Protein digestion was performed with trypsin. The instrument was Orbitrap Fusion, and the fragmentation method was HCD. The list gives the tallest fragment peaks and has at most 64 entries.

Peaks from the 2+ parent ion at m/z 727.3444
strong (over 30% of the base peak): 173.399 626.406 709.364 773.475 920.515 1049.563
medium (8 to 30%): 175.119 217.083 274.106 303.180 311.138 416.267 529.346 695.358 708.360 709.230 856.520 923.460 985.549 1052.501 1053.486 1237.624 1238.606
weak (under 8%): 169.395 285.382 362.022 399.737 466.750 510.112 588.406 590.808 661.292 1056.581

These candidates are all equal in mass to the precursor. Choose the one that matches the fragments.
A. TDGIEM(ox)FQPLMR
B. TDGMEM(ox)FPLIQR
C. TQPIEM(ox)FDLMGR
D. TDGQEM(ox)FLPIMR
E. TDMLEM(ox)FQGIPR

B: TDGMEM(ox)FPLIQR. The counts of b and y ions that match are 4 for A, 11 for B, 1 for C, 4 for D and 3 for E.

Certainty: 99%
Explained peaks: 175.119 is y1, 217.083 is b2, 274.106 is b3, 303.180 is y2, 416.267 is y3, 529.346 is y4, 590.808 is y9 2+, 626.406 is y5, 773.475 is y6, 920.515 is y7, 1049.563 is y8, 1237.624 is y10